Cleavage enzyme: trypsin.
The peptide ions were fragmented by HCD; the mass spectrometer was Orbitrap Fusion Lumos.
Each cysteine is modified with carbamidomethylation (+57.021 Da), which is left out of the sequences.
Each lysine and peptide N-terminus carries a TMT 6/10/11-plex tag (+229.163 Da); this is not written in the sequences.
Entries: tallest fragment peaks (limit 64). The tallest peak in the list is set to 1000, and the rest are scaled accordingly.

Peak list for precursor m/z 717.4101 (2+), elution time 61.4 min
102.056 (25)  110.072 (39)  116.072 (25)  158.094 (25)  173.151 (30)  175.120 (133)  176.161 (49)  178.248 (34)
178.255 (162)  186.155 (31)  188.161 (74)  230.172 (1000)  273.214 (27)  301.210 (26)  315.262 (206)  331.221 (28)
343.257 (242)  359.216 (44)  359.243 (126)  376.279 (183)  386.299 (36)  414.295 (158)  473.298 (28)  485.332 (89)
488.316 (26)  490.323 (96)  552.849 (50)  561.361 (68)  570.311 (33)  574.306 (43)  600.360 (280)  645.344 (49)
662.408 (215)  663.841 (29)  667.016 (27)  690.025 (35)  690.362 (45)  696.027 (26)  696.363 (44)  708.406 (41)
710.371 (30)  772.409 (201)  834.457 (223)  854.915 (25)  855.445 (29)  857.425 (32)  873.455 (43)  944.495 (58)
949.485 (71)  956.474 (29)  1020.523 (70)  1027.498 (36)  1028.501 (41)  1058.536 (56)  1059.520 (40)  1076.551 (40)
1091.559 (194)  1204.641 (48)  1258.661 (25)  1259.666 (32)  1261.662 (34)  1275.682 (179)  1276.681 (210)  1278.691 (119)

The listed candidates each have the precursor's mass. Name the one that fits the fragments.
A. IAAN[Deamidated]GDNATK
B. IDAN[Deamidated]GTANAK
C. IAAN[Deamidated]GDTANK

C: IAAN[Deamidated]GDTANK.

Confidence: 99%
Matched peaks:
ion	m/z
cleaved tag	230.17
b4	600.36
b1	343.26
y6	834.46
y4	662.41
a1	315.26
b6	772.41
y9	1091.56
y1	376.28
b2	414.30
y2	490.32
b3	485.33
y7	949.49
y8	1020.52
y3	561.36
b8	944.50
b9	1058.54
b7	873.46
p-H2O++	708.41
a2	386.30
b7-H2O	855.45
y2-NH3	473.30